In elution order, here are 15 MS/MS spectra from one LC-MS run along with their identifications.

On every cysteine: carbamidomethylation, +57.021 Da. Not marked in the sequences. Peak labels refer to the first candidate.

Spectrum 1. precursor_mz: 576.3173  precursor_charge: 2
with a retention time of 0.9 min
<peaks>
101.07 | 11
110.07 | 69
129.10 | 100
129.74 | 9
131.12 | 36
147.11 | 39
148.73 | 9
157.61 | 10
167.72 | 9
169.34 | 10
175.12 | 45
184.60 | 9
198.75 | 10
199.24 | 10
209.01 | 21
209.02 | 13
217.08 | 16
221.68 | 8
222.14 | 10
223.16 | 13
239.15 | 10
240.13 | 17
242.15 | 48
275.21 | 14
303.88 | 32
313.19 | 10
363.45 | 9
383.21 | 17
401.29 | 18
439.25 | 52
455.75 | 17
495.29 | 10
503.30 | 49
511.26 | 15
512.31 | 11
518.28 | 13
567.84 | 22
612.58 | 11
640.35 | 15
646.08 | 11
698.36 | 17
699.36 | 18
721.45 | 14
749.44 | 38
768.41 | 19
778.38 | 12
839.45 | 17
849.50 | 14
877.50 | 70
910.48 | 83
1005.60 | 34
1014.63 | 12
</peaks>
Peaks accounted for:
101.07,Imm-Q
110.07,Imm-H
175.12,y1
242.15,b2
313.19,b3
383.21,y3
455.75,y8(2+)
511.26,y9-NH3(2+)
640.35,y5
768.41,y6
839.45,y7
910.48,y8
Match: LQAAQKEHAR
Confidence: 99%
Modified residues: none; Monoisotopic mass: 1150.6207 Da; Neutral mass: 1150.620 Da; Residues whose order the peaks leave open: L1-Q2, K6-E7, H8-A9
Looks chimeric with: HLRQTIQKK, 2+, precursor 576.35. Ions: y1 147.11, y2 275.21, b6 749.44, b7 877.50, b8 1005.60, y8 1014.63

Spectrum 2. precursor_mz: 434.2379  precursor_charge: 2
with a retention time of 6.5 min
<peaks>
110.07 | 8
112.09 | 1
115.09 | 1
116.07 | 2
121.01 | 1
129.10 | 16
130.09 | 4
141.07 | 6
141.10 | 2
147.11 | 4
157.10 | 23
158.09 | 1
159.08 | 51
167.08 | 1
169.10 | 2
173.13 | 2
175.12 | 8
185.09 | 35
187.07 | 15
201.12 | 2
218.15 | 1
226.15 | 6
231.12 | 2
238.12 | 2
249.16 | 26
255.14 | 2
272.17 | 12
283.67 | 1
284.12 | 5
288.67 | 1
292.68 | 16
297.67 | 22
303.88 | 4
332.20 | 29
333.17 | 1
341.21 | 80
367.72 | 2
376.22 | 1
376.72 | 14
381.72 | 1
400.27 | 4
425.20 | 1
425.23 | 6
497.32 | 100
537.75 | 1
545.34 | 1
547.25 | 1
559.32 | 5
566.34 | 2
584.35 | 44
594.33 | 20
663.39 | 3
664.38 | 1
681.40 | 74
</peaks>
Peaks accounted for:
112.09,Imm-R-NH3
141.10,int(AP-CO)
157.10,int(PS-CO)
158.09,y1-NH3
159.08,a2
167.08,int(PS-H2O)
169.10,int(AP)
175.12,y1
185.09,int(PS)
187.07,b2
226.15,int(PK)
249.16,y4(2+)
255.14,y2-NH3
272.17,y2
283.67,y5-H2O(2+)
284.12,b3
292.68,y5(2+)
332.20,y6-H2O(2+)
341.21,y6(2+)
367.72,y7-H2O(2+)
376.72,y7(2+)
400.27,y3
425.23,prec-H2O(2+)
497.32,y4
566.34,y5-H2O
584.35,y5
663.39,y6-H2O
664.38,y6-NH3
681.40,y6
Match: DAPSPKPR
Confidence: 99%
Modified residues: none; Monoisotopic mass: 866.4610 Da; Taxon: Homo sapiens; Neutral mass: 866.461 Da; Residues whose order the peaks leave open: none

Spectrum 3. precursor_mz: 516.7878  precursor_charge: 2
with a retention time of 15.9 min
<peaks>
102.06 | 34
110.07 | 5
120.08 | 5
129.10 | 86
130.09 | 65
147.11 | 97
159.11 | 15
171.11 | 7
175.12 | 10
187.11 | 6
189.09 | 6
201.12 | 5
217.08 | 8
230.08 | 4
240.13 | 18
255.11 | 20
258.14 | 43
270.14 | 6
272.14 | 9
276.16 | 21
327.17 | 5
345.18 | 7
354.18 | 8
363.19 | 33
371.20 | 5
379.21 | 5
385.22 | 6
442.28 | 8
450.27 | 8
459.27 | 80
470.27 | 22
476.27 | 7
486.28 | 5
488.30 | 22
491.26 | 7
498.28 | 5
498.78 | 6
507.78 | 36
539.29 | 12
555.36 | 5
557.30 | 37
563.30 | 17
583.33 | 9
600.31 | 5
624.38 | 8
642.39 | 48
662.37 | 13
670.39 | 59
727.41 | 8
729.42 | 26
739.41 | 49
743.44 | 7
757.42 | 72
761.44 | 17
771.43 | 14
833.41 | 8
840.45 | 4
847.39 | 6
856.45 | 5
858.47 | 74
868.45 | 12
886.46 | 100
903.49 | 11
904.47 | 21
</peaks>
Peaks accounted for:
102.06,Imm-E
129.10,y1-H2O
130.09,y1-NH3
147.11,y1
159.11,int(VS-CO)
187.11,int(VS)
189.09,int(SE-CO)
201.12,int(SL)
217.08,int(SE)
255.11,b2-NH3
258.14,y2-H2O
272.14,b2
276.16,y2
345.18,y3-H2O
354.18,b3-NH3
363.19,y3
371.20,b3
379.21,b7(2+)
442.28,a4
450.27,y8-H2O(2+)
459.27,y8(2+)
470.27,b4
476.27,y4
507.78,prec-H2O(2+)
539.29,b5-H2O
557.30,b5
563.30,y5
642.39,a6
662.37,y6
670.39,b6
729.42,a7
739.41,b7-H2O
757.42,b7
761.44,y7
858.47,a8
868.45,b8-H2O
886.46,b8
Match: DRVVSLSEK
Confidence: 99%
Modified residues: none; Monoisotopic mass: 1031.5611 Da; Taxon: Homo sapiens; Neutral mass: 1031.561 Da; Residues whose order the peaks leave open: none

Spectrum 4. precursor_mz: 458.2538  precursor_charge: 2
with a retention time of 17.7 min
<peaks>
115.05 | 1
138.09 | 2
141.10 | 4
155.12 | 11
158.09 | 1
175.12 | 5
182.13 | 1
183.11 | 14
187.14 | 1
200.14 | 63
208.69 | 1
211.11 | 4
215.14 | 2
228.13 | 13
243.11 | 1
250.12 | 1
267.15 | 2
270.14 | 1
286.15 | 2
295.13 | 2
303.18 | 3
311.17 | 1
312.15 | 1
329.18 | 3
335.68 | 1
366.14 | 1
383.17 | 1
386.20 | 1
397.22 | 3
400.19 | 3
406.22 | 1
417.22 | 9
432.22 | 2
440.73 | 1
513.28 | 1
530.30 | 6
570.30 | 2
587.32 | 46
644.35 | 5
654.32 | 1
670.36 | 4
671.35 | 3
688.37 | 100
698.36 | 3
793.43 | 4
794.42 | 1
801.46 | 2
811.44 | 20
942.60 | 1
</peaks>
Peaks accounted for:
158.09,y1-NH3
175.12,y1
187.14,int(LT-CO)
200.14,a2
211.11,b2-NH3
215.14,int(LT)
228.13,b2
243.11,int(NQ)
286.15,y2-NH3
303.18,y2
311.17,b3-H2O
312.15,b3-NH3
329.18,b3
335.68,y6-H2O(2+)
386.20,b4
400.19,y3-NH3
417.22,y3
513.28,y4-NH3
530.30,y4
570.30,y5-NH3
587.32,y5
670.36,y6-H2O
671.35,y6-NH3
688.37,y6
801.46,y7
Match: NLTGLNQR
Confidence: 99%
Modified residues: none; Monoisotopic mass: 914.4934 Da; Taxon: Homo sapiens; Neutral mass: 914.493 Da; Residues whose order the peaks leave open: none

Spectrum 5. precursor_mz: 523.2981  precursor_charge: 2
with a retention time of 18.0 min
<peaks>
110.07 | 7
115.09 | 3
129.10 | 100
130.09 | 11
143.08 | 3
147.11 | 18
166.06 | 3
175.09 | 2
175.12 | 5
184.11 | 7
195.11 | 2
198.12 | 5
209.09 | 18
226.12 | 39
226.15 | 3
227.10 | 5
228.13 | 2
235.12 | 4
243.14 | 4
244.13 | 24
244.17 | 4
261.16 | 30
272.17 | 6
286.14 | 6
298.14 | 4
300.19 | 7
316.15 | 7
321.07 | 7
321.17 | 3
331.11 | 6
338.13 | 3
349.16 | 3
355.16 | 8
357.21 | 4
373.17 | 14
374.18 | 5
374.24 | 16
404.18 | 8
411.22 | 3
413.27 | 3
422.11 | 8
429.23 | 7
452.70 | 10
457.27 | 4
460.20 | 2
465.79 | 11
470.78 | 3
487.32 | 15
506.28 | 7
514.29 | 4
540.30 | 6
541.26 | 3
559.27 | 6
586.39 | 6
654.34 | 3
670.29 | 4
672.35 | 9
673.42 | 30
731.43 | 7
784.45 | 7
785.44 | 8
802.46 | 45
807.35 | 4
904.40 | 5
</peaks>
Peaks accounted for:
129.10,y1-H2O
130.09,y1-NH3
147.11,y1
226.12,b2-H2O
227.10,b2-NH3
228.13,int(LN)
243.14,y2-H2O
244.13,b2
244.17,y4(2+)
261.16,y2
298.14,int(ESV-H2O)
300.19,int(SVL)
316.15,int(ESV)
355.16,b3-H2O
357.21,y3-NH3
373.17,b3
374.24,y3
413.27,int(SVLL)
429.23,int(ESVL)
457.27,y8-NH3(2+)
460.20,b4
465.79,y8(2+)
487.32,y4
514.29,prec-H2O(2+)
541.26,b5-H2O
559.27,b5
586.39,y5
654.34,b6-H2O
672.35,b6
673.42,y6
784.45,y7-H2O
785.44,b7
802.46,y7
Match: DKESVLLNK
Confidence: 99%
Modified residues: none; Monoisotopic mass: 1044.5815 Da; Taxon: Homo sapiens; Neutral mass: 1044.582 Da; Residues whose order the peaks leave open: none

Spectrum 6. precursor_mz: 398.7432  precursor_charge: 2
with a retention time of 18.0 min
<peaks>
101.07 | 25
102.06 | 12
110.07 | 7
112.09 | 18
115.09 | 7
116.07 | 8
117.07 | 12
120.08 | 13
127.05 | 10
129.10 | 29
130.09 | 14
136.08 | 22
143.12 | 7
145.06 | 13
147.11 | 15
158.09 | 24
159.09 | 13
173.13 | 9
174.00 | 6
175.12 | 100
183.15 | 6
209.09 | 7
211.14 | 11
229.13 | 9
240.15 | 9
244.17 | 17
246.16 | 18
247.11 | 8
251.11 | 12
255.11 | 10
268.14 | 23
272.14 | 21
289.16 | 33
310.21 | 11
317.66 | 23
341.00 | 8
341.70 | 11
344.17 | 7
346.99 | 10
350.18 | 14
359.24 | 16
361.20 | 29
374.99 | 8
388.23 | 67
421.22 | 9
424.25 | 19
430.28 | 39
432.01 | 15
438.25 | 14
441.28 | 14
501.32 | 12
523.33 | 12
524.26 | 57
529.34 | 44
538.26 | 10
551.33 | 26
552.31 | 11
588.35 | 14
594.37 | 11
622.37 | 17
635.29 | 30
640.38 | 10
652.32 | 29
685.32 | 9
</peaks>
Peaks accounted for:
101.07,Imm-Q
112.09,Imm-R-NH3
158.09,y1-NH3
175.12,y1
229.13,y2-NH3
240.15,a2
246.16,y2
251.11,b2-NH3
268.14,b2
350.18,b3-NH3
359.24,y3
421.22,b4-NH3
430.28,y4
438.25,b4
523.33,a5
529.34,y5
551.33,b5
594.37,a6
622.37,b6
Match: [-17.0265]-QRVAIAR
Confidence: 99%
Modified residues: cyclisation to pyroglutamate on the N-terminus; Monoisotopic mass: 795.4715 Da; Neutral mass: 795.472 Da; Residues whose order the peaks leave open: Q1-R2

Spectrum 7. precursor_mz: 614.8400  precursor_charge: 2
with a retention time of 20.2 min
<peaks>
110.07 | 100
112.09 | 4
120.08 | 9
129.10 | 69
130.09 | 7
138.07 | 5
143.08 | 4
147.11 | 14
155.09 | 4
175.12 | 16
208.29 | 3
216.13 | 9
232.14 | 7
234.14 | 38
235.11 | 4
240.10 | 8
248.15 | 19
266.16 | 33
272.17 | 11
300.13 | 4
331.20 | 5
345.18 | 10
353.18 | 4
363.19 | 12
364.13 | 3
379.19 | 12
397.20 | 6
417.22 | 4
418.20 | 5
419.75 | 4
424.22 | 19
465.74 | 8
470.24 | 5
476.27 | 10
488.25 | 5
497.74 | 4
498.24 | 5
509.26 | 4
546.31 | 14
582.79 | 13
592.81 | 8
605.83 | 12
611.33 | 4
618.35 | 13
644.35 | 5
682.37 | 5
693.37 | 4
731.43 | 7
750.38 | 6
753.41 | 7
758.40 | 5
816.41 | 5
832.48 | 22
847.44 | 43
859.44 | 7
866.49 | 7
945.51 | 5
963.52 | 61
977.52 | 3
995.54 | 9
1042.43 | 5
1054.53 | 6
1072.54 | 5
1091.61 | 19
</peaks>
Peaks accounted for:
110.07,Imm-H
129.10,y1-H2O
130.09,y1-NH3
143.08,int(AA)
147.11,y1
216.13,y2-H2O
234.14,y2
248.15,b2-H2O
266.16,b2
345.18,y3-H2O
363.19,y3
379.19,b3-H2O
397.20,b3
417.22,int(MTIA)
476.27,y4
498.24,b4
546.31,y10(2+)
605.83,prec-H2O(2+)
611.33,b5
618.35,y6
682.37,b6
731.43,y7
753.41,b7
832.48,y8
866.49,b8
945.51,y9-H2O
963.52,y9
977.52,b9-H2O
995.54,b9
1091.61,y10
Match: HKMTIAALESK
Confidence: 99%
Modified residues: none; Monoisotopic mass: 1227.6645 Da; Taxon: Homo sapiens; Neutral mass: 1227.665 Da; Residues whose order the peaks leave open: none

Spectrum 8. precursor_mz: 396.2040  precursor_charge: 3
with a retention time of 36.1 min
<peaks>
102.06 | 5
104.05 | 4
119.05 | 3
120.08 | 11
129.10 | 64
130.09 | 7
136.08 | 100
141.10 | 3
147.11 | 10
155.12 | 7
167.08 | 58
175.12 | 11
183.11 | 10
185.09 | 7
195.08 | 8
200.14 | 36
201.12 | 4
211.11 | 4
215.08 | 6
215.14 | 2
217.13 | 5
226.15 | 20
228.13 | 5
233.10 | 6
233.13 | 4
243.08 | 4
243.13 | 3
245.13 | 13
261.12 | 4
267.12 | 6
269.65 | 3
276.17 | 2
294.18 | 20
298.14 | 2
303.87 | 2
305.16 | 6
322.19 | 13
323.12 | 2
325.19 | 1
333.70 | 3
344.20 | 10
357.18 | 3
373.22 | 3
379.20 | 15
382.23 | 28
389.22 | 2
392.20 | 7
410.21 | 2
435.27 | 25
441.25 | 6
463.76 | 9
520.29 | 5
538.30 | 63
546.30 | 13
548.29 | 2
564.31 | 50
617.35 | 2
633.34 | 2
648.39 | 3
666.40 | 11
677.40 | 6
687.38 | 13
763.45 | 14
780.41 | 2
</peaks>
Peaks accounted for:
102.06,a1
104.05,Imm-M
120.08,Imm-F
129.10,y1-H2O
130.09,y1-NH3
136.08,Imm-Y
147.11,y1
233.10,a2
243.08,b2-H2O
269.65,y4(2+)
276.17,y2-H2O
294.18,y2
325.19,y5-NH3(2+)
333.70,y5(2+)
373.22,int(KPF)
382.23,y6(2+)
389.22,int(YPK)
392.20,int(PFF)
441.25,y3
463.76,y7(2+)
520.29,y4-H2O
538.30,y4
617.35,int(PKPFF)
666.40,y5
763.45,y6
Match: EMYPKPFFK
Confidence: 99%
Modified residues: none; Monoisotopic mass: 1185.5893 Da; Taxon: Homo sapiens; Neutral mass: 1185.590 Da; Residues whose order the peaks leave open: E1-M2

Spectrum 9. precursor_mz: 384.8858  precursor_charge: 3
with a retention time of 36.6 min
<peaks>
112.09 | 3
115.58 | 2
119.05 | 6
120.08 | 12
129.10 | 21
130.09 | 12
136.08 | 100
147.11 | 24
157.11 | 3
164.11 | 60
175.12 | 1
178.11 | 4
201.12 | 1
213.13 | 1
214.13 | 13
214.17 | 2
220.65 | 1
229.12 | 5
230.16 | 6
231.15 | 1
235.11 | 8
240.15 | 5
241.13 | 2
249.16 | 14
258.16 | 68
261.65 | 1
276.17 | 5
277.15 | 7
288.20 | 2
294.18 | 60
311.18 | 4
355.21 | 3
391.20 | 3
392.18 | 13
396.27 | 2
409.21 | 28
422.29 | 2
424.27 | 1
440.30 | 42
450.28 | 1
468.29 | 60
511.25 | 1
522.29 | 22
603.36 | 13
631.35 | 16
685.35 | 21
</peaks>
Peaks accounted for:
112.09,Imm-R-NH3
120.08,Imm-F
129.10,y1-H2O
130.09,y1-NH3
136.08,Imm-Y
147.11,y1
178.11,b3(2+)
201.12,int(ID-CO)
229.12,int(ID)
230.16,a2
240.15,b2-H2O
241.13,b2-NH3
258.16,b2
261.65,y4(2+)
276.17,y2-H2O
277.15,y2-NH3
294.18,y2
355.21,b3
391.20,y3-H2O
392.18,y3-NH3
409.21,y3
440.30,a4
450.28,b4-H2O
468.29,b4
522.29,y4
603.36,a5
631.35,b5
685.35,y5
Match: RTPLYIDFK
Confidence: 99%
Modified residues: none; Monoisotopic mass: 1151.6339 Da; Taxon: Homo sapiens; Neutral mass: 1151.636 Da; Residues whose order the peaks leave open: R1-T2

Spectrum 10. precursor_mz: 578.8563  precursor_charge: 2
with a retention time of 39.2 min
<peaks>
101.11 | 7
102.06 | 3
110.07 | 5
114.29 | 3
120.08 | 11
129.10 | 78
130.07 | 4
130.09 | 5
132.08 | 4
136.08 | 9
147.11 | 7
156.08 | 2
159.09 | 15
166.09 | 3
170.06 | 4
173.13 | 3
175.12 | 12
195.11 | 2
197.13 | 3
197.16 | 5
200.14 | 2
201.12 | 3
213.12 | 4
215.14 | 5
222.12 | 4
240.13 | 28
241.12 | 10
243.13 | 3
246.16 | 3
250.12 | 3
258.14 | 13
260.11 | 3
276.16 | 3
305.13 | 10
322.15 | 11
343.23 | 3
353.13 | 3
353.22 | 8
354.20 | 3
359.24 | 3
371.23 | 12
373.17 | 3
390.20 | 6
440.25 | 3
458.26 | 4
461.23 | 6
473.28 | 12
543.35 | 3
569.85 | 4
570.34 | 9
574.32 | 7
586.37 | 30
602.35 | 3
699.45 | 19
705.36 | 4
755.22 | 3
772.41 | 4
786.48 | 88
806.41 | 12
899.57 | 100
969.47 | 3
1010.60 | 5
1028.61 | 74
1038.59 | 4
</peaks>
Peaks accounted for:
101.11,a1
102.06,Imm-E
173.13,int(IS-CO)
175.12,y1
201.12,int(IS)
215.14,int(EI-CO)
240.13,b2-H2O
241.12,b2-NH3
243.13,int(EI)
246.16,y2
258.14,b2
343.23,a3
353.22,b3-H2O
354.20,b3-NH3
359.24,y3
371.23,b3
440.25,b4-H2O
458.26,b4
473.28,y4
569.85,prec-H2O(2+)
570.34,prec-NH3(2+)
586.37,y5
699.45,y6
786.48,y7
899.57,y8
1010.60,y9-H2O
1028.61,y9
Match: KEISILNIAR
Confidence: 99%
Modified residues: none; Monoisotopic mass: 1155.6976 Da; Taxon: Homo sapiens; Neutral mass: 1155.698 Da; Residues whose order the peaks leave open: none

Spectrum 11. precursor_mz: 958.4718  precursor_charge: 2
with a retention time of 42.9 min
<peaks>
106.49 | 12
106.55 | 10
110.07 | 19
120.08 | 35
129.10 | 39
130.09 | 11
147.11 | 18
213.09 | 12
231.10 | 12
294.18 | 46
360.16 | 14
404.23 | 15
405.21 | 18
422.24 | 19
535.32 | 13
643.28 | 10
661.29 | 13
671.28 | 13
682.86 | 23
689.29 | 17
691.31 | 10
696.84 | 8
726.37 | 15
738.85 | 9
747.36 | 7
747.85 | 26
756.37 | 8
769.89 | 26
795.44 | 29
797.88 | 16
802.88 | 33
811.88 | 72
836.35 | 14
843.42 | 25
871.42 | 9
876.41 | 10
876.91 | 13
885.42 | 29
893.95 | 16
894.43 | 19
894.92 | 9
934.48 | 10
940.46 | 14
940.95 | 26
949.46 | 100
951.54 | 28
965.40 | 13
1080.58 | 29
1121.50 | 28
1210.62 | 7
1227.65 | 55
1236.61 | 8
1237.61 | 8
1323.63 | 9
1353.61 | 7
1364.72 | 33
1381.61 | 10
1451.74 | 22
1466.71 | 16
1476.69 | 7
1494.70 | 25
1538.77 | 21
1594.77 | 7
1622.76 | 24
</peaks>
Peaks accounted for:
110.07,Imm-H
120.08,Imm-F
129.10,y1-H2O
130.09,y1-NH3
147.11,y1
213.09,b2-H2O
231.10,b2
294.18,y2
360.16,b3-H2O
404.23,y3-H2O
405.21,y3-NH3
422.24,y3
535.32,y4
661.29,a6
671.28,b6-H2O
682.86,y10(2+)
689.29,b6
691.31,b11(2+)
726.37,y11(2+)
738.85,b12-H2O(2+)
747.85,b12(2+)
769.89,y12(2+)
795.44,y6
802.88,b13-H2O(2+)
811.88,b13(2+)
836.35,b7
843.42,y13(2+)
876.41,b14-H2O(2+)
876.91,b14-NH3(2+)
885.42,b14(2+)
893.95,y14(2+)
949.46,prec-H2O(2+)
951.54,y7
965.40,b8
1080.58,y8
1121.50,b9
1210.62,y9-NH3
1227.65,y9
1353.61,a11
1364.72,y10
1381.61,b11
1451.74,y11
1466.71,a12
1476.69,b12-H2O
1494.70,b12
1538.77,y12
1594.77,a13
1622.76,b13
Match: ETFSSHFERPYLQFK
Confidence: 99%
Modified residues: none; Monoisotopic mass: 1914.9264 Da; Taxon: Homo sapiens; Neutral mass: 1914.929 Da; Residues whose order the peaks leave open: P10-Y11

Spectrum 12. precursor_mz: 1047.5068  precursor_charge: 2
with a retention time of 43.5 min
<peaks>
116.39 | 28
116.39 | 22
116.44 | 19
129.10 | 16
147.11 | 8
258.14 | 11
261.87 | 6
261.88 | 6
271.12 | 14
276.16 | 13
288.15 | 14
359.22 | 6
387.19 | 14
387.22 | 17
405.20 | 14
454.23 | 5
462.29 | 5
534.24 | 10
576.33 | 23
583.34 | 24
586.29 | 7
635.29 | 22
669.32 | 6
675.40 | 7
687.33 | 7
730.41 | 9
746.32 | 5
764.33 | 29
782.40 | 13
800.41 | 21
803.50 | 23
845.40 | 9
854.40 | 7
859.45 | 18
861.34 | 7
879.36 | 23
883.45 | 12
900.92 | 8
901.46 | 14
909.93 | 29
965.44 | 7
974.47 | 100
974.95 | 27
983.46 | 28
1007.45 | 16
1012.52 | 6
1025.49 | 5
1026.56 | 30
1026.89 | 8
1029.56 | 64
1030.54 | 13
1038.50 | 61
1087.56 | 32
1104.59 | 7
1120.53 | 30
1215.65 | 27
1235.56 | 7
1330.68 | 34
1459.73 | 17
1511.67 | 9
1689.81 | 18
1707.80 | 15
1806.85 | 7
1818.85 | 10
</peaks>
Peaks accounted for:
129.10,y1-H2O
147.11,y1
258.14,y2-H2O
271.12,b2-NH3
276.16,y2
288.15,b2
359.22,a3
387.19,y3-H2O
387.22,b3
405.20,y3
534.24,y4
583.34,b5
635.29,y5
746.32,y6-H2O
764.33,y6
845.40,b14(2+)
854.40,y14(2+)
859.45,b7
861.34,y7-H2O
879.36,y7
900.92,b15-H2O(2+)
909.93,b15(2+)
965.44,b16-H2O(2+)
974.47,b8
1007.45,y8
1038.50,prec-H2O(2+)
1087.56,b9
1120.53,y9
1215.65,b10
1235.56,y10
1330.68,b11
1459.73,b12
1511.67,y12
1689.81,b14
1707.80,y14
1806.85,y15
1818.85,b15
Match: MRVPVFEDIKDETEEEK
Confidence: 99%
Modified residues: none; Monoisotopic mass: 2092.9987 Da; Taxon: Homo sapiens; Neutral mass: 2092.999 Da; Residues whose order the peaks leave open: M1-R2, P4-V5, F6-E7

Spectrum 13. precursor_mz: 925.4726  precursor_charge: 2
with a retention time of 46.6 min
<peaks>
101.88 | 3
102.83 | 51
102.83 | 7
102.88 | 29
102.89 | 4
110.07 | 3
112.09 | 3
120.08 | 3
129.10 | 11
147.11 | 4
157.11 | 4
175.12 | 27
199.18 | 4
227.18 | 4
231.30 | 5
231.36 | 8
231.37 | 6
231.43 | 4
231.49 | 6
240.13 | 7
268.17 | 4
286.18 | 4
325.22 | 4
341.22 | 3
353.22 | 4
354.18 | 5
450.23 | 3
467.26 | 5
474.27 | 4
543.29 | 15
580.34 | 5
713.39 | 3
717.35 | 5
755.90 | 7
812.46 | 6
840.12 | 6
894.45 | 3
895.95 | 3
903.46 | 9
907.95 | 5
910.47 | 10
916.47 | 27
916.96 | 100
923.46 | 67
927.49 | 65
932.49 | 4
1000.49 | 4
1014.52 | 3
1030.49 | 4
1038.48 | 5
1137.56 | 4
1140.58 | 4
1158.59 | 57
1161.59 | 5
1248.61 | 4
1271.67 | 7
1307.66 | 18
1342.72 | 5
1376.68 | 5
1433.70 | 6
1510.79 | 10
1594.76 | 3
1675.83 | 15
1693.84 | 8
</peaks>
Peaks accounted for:
112.09,Imm-R-NH3
120.08,Imm-F
157.11,y1-H2O
175.12,y1
474.27,y4
543.29,b5
713.39,b7
717.35,b14(2+)
812.46,b8
910.47,b9-NH3
916.47,prec-H2O(2+)
916.96,prec-NH3(2+)
923.46,y8
927.49,b9
1014.52,b10
1038.48,y9
1137.56,y10
1161.59,b11
1248.61,b12
1307.66,y12
1376.68,b13
1433.70,b14
1594.76,y15
1675.83,b16
1693.84,y16
Match: RVGTEGLVDSFSQGLER
Confidence: 99%
Modified residues: none; Monoisotopic mass: 1848.9330 Da; Taxon: Homo sapiens; Neutral mass: 1848.931 Da; Residues whose order the peaks leave open: G3-E5, G6-L7, L15-E16

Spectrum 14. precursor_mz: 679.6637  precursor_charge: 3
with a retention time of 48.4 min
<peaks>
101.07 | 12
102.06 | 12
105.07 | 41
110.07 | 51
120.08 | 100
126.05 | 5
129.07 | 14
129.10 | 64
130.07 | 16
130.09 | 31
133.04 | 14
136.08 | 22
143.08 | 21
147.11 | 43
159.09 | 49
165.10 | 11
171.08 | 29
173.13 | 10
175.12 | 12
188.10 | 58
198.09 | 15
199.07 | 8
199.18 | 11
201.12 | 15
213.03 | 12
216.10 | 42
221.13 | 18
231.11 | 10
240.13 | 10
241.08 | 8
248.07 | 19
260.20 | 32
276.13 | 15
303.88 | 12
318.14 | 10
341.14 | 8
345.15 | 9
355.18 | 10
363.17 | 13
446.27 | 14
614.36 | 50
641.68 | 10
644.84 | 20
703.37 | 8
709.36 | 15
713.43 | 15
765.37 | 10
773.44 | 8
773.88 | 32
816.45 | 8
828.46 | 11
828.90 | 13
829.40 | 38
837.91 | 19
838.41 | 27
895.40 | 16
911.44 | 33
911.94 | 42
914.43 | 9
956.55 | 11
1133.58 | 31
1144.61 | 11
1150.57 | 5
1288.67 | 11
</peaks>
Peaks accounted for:
101.07,Imm-Q
102.06,Imm-E
120.08,Imm-F
129.10,y1-H2O
130.09,y1-NH3
147.11,y1
159.09,Imm-W
188.10,a2
198.09,b2-H2O
199.07,b2-NH3
216.10,b2
260.20,y2
276.13,int(FQ)
345.15,b3-H2O
355.18,int(PAW)
363.17,b3
446.27,y3
614.36,y5
644.84,y12(2+)
709.36,y13(2+)
713.43,y6
765.37,y14-NH3(2+)
773.88,y14(2+)
828.46,y7
828.90,y15-H2O(2+)
829.40,y15-NH3(2+)
837.91,y15(2+)
838.41,y15(2+) isotope
911.44,y16(2+)
911.94,y16(2+) isotope
956.55,y8
1144.61,y10
1288.67,y12
Match: NTFQEEGSGMKDVPAWLK
Confidence: 99%
Modified residues: none; Monoisotopic mass: 2035.9673 Da; Taxon: Homo sapiens; Neutral mass: 2035.969 Da; Residues whose order the peaks leave open: N1-T2, G7-S8, G9-M10, P14-A15

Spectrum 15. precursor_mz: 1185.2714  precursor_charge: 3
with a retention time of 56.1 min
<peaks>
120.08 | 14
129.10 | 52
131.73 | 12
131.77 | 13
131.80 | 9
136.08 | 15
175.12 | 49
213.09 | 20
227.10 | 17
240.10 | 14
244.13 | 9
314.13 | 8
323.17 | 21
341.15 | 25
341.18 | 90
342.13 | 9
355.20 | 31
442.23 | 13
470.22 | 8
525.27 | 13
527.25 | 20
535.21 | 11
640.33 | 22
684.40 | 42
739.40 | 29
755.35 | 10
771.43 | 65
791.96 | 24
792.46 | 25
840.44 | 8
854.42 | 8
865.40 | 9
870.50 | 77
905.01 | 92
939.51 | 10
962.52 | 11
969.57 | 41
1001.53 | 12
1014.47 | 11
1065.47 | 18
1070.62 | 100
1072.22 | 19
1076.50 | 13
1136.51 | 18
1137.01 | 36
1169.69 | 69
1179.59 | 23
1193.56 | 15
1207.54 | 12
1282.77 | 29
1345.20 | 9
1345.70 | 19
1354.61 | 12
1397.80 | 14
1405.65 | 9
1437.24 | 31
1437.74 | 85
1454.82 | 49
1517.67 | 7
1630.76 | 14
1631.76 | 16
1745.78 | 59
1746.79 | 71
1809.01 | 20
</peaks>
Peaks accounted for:
120.08,Imm-F
136.08,Imm-Y
175.12,y1
213.09,int(PD)
227.10,int(PE)
240.10,b2
244.13,int(DK)
314.13,int(TPD)
341.15,b3
341.18,int(PDK)
342.13,int(DPE)
355.20,int(PEK)
442.23,int(TPDK)
470.22,int(DPEK)
525.27,int(PDKPS)
527.25,int(PEKGD)
535.21,b5-H2O
640.33,int(PEKGDI)
684.40,y6
771.43,y7
791.96,y15(2+)
792.46,y15(2+) isotope
865.40,b8
870.50,y8
905.01,y17(2+)
962.52,y18(2+)
969.57,y9
1070.62,y10
1076.50,b10
1136.51,b20(2+)
1137.01,b20(2+) isotope
1169.69,y11
1179.59,prec-NH3(3+)
1207.54,b11
1282.77,y12
1345.20,y24(2+)
1345.70,y24(2+) isotope
1354.61,b12
1397.80,y13
1437.24,y26(2+)
1437.74,y26(2+) isotope
1454.82,y14
1517.67,b13
1630.76,b14
1631.76,b14 isotope
1745.78,b15
1746.79,b15 isotope
1809.01,y17
Match: [-17.0265]-QQTPDKPSPNMFYIDPEKGDIVTVVSPALLDR
Confidence: 99%
Modified residues: cyclisation to pyroglutamate on the N-terminus; Monoisotopic mass: 3552.7810 Da; Taxon: Homo sapiens; Neutral mass: 3552.792 Da; Residues whose order the peaks leave open: Q1-Q2, P4-K6, P7-S8, P9-N10, P16-E17, P27-D31

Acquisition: Sample origin: Homo sapiens. Protein digestion was performed with trypsin. MS2 spectra: HCD, acquired on Q Exactive.